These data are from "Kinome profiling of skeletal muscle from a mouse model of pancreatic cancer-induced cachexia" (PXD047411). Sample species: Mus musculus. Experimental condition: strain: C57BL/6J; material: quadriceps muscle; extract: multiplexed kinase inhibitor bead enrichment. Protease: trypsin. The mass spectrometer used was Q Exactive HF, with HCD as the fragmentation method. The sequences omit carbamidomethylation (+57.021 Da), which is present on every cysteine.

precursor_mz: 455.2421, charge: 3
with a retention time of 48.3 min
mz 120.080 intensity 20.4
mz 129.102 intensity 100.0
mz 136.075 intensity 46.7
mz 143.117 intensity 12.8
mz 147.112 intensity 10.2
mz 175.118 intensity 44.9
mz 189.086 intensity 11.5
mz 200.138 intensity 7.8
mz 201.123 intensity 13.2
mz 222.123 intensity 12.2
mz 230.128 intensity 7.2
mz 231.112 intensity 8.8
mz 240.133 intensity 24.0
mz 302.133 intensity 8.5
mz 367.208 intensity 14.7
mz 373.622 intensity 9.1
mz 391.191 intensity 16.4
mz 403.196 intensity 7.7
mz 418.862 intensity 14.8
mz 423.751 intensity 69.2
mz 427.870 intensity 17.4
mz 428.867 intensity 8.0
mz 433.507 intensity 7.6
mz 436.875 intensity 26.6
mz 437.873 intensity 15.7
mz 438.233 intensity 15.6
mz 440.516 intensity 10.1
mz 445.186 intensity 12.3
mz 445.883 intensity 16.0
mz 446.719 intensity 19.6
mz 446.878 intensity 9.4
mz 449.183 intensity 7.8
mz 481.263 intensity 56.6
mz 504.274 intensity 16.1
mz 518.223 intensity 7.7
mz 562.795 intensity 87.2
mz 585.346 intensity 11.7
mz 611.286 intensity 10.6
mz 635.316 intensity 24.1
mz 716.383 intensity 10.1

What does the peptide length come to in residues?
A total of 11 residues.

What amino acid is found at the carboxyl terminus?
R (arginine).

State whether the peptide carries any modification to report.
Yes, report cyclisation to pyroglutamate on the N-terminus.

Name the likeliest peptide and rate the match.
[Gln->pyro-Glu]-QKYDIMTVRAR, probability 99%

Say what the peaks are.
Y immonium (136.075); y1 (175.118); int(TV) (201.123); b2-H2O (222.123); b2 (240.133); y6++ (367.208); b3 (403.196); y7++ (423.751); y8++ (481.263); b4 (518.223); y9++ (562.795); y5-NH3 (585.346); y6-NH3 (716.383)

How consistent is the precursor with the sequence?
The theoretical value, m/z 455.2432, yields a relative error of -2.4 ppm.

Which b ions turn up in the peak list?
b2, b3 and b4.

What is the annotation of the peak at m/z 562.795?
m/z 562.795 is due to y9++, that is, the last 9 residues (YDIMTVRAR), charge 2+.

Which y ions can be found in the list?
y1, y6, y7, y8 and y9.